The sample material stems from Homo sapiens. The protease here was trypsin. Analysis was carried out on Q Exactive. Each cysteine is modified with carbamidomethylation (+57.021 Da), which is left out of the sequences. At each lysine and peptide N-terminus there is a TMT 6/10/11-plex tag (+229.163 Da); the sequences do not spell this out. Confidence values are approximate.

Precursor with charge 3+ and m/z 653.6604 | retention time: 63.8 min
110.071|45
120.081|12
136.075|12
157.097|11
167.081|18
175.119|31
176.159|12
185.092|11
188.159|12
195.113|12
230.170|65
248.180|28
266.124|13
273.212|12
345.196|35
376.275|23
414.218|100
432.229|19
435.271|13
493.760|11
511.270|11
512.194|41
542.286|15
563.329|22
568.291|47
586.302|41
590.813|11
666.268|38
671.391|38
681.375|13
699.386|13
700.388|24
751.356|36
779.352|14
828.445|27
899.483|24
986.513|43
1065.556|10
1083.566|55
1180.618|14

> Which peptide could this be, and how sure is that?
DS[+79.9663]PGIPPSAGAHQLFR
Confidence in the match: 99%

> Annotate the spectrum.
110.071 -> imm. H, 120.081 -> imm. F, 157.097 -> internal PS-CO, 167.081 -> internal PS-H2O, 175.119 -> y1, 185.092 -> internal PS, 195.113 -> internal PP, 230.170 -> tag ion, 266.124 -> internal HQ, 345.196 -> b1, 414.218 -> b2-H3PO4, 435.271 -> y3, 493.760 -> y9(2+), 511.270 -> b3-H3PO4, 512.194 -> b2, 542.286 -> y10(2+), 563.329 -> y4, 568.291 -> b4-H3PO4, 590.813 -> y11(2+), 666.268 -> b4, 681.375 -> b5-H3PO4, 700.388 -> y5, 751.356 -> a5, 779.352 -> b5, 828.445 -> y7, 899.483 -> y8, 986.513 -> y9, 1065.556 -> y10-H2O, 1083.566 -> y10, 1180.618 -> y11

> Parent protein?
Ribosomal protein S6 kinase alpha-1 (RPS6KA1, Q15418), residues 362 to 377.

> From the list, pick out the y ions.
y1, y3, y4, y5, y7, y8, y9, y10 and y11.

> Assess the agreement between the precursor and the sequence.
Since the calculated m/z is 653.6611, the error works out to -1.0 ppm.

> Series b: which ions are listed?
b1, b2, b4 and b5.